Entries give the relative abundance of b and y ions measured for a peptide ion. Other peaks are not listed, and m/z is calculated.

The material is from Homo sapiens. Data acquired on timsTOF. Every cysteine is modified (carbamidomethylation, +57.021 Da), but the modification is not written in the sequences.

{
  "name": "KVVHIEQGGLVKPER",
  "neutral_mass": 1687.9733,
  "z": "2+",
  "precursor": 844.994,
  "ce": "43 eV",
  "mzs": [401.214, 464.298, 529.309, 577.382, 706.425, 798.483, 855.505, 948.526, 983.563, 1112.606, 1160.679, 1225.690, 1288.774],
  "intensities": [100, 96, 46, 71, 83, 37, 51, 66, 76, 62, 59, 12, 54],
  "assignment": ["y3", "b4", "y4", "b5", "b6", "y7", "y8", "b9", "y9", "y10", "b11", "y11", "b12"]
}

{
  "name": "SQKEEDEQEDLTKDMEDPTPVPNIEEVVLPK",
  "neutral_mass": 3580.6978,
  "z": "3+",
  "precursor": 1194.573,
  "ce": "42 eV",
  "mzs": [357.250, 569.329, 766.440, 1025.923, 1137.651],
  "intensities": [43, 74, 100, 41, 63],
  "assignment": ["y3", "y10²⁺", "y14²⁺", "b17²⁺", "y10"]
}

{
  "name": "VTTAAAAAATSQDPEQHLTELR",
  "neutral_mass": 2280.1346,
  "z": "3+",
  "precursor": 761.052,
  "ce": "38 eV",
  "mzs": [288.203, 302.171, 417.246, 444.245, 513.272, 515.282, 518.293, 561.799, 586.320, 619.312, 631.377, 683.341, 726.857, 768.436, 777.381, 812.900, 848.418, 883.937, 919.456, 954.974, 990.493, 1041.016, 1122.590, 1237.617, 1452.708],
  "intensities": [62, 32, 36, 33, 37, 37, 38, 53, 28, 100, 73, 26, 40, 14, 46, 47, 75, 86, 35, 42, 53, 37, 30, 36, 53],
  "assignment": ["y2", "b3", "y3", "b5", "y8²⁺", "b6", "y4", "y9²⁺", "b7", "y10²⁺", "y5", "y11²⁺", "y12²⁺", "y6", "y13²⁺", "y14²⁺", "y15²⁺", "y16²⁺", "y17²⁺", "y18²⁺", "y19²⁺", "y20²⁺", "y9", "y10", "y12"]
}

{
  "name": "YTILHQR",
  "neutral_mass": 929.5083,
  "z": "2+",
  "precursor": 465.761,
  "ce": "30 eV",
  "mzs": [303.178, 440.236, 553.320, 666.405, 756.404, 767.452],
  "intensities": [40, 57, 100, 90, 3, 85],
  "assignment": ["y2", "y3", "y4", "y5", "b6", "y6"]
}

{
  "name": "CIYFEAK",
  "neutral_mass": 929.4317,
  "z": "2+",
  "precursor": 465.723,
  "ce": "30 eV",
  "mzs": [347.193, 437.185, 494.261, 657.324, 770.408],
  "intensities": [55, 40, 100, 50, 36],
  "assignment": ["y3", "b3", "y4", "y5", "y6"]
}

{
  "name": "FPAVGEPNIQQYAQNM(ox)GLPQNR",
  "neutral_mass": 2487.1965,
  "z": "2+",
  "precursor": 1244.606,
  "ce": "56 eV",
  "mzs": [415.234, 417.220, 684.379, 831.414, 1415.695],
  "intensities": [46, 56, 22, 100, 44],
  "assignment": ["b4", "y3", "y6", "y7", "b13"]
}

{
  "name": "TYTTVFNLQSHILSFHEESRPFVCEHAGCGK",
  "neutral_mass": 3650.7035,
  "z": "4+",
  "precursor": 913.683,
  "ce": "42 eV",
  "mzs": [265.118, 364.165, 366.166, 421.186, 492.223, 566.282, 709.327, 758.325, 803.417, 940.477, 1124.007, 1180.549, 1249.079],
  "intensities": [90, 47, 9, 60, 48, 36, 100, 55, 68, 45, 26, 19, 63],
  "assignment": ["b2", "y3", "b3", "y4", "y5", "b5", "y12²⁺", "y7", "b14²⁺", "b8", "y19²⁺", "y20²⁺", "y21²⁺"]
}

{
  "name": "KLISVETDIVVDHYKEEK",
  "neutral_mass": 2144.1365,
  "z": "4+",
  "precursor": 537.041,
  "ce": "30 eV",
  "mzs": [355.270, 405.198, 442.302, 474.725, 524.259, 533.293, 541.371, 573.793, 670.413, 687.849, 696.356, 738.372, 771.461, 833.415, 886.488, 948.442, 1047.510],
  "intensities": [44, 45, 70, 51, 47, 25, 100, 35, 12, 67, 36, 49, 41, 55, 7, 31, 19],
  "assignment": ["b3", "y3", "b4", "y7²⁺", "y8²⁺", "y4", "b5", "y9²⁺", "b6", "y11²⁺", "y5", "y12²⁺", "b7", "y6", "b8", "y7", "y8"]
}

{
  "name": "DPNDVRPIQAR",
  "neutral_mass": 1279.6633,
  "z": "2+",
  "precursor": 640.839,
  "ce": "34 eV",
  "mzs": [327.130, 374.215, 442.157, 541.225, 584.352, 697.326, 740.453, 907.463, 1035.522, 1106.559],
  "intensities": [100, 51, 20, 28, 62, 32, 29, 23, 14, 40],
  "assignment": ["b3", "y3", "b4", "b5", "y5", "b6", "y6", "b8", "b9", "b10"]
}

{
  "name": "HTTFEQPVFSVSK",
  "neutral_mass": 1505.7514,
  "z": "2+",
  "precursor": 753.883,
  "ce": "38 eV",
  "mzs": [239.114, 420.245, 567.314, 616.273, 666.382, 744.331, 763.435, 1020.536, 1087.521, 1167.604, 1268.652],
  "intensities": [67, 100, 42, 50, 59, 81, 31, 41, 56, 70, 92],
  "assignment": ["b2", "y4", "y5", "b5", "y6", "b6", "y7", "y9", "b9", "y10", "y11"]
}